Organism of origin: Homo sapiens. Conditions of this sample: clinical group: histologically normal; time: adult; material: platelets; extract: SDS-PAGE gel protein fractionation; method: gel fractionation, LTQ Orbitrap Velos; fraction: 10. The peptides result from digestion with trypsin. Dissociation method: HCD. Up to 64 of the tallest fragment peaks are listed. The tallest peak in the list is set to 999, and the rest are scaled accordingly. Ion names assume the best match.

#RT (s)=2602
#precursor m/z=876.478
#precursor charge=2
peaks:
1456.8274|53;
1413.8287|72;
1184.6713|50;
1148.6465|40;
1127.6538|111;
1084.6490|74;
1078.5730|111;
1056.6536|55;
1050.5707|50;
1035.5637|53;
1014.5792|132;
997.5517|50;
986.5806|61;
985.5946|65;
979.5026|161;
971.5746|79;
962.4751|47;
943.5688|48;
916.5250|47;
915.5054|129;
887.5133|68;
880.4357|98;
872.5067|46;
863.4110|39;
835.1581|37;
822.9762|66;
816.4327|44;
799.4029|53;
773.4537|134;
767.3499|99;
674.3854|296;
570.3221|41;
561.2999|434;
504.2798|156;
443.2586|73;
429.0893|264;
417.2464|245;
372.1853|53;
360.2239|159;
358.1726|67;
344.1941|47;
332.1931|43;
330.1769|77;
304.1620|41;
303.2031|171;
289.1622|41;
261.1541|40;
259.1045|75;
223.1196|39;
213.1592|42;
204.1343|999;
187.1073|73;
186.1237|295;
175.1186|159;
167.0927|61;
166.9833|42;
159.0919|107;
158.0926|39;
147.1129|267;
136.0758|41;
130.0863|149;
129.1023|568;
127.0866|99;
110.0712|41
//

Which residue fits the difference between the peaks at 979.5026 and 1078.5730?
Taking the difference yields 99.0704, in agreement with valine (V), residue mass 99.0684.

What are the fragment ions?
129.10 [y1-H2O]; 130.09 [y1-NH3]; 136.08 [imm. Y]; 147.11 [y1]; 186.12 [y2-H2O]; 187.11 [y2-NH3]; 204.13 [y2]; 213.16 [internal LV]; 259.10 [internal GSGG]; 303.20 [y3]; 360.22 [y4]; 417.25 [y5]; 504.28 [y6]; 561.30 [y7]; 674.39 [y8]; 767.35 [b5]; 773.45 [y9]; 816.43 [b6-CH4SO]; 863.41 [b6-NH3]; 880.44 [b6]; 915.51 [b7-CH4SO]; 962.48 [b7-NH3]; 979.50 [b7]; 1014.58 [b8-CH4SO]; 1050.57 [a8]; 1078.57 [b8]; 1127.65 [b9-CH4SO]

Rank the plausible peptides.
[+43.0058]-M[+15.9949]REYKLVVLGSGGVGK - 0.99

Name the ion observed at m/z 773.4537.
m/z 773.4537: y9, the last 9 residues (VLGSGGVGK), charge 1+.